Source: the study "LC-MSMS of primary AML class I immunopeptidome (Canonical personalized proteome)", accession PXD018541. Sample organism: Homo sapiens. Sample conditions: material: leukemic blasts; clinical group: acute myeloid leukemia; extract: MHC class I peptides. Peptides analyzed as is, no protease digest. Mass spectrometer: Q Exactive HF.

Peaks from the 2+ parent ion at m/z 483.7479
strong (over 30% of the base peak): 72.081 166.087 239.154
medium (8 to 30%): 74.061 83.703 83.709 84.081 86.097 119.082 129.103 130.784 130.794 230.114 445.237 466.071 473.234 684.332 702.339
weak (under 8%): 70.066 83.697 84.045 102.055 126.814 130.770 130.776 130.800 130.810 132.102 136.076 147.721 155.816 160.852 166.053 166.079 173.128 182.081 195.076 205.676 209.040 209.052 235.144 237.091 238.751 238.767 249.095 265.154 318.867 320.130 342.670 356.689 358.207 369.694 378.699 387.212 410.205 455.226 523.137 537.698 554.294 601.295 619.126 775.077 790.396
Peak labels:
* 72.081 = immonium V
* 166.087 = y(1)
* 74.061 = a(1)
* 702.339 = b(6)
* 684.332 = b(6)-H2O
* 230.114 = b(2)
* 84.081 = immonium K-NH3
* 473.234 = internal-KENT
* 84.045 = immonium E-H2O
* 342.670 = b(6)-H2O^2+
* 601.295 = b(5)
* 102.055 = immonium E
* 265.154 = y(2)
* 358.207 = b(3)
Candidate peptides:
1. TQKENTVF (98%)
Modifications: none; Theoretical neutral mass: 965.4818 Da; Precursor mass error: -0.6 ppm; Residues whose order the peaks leave open: T1-Q2, E4-N5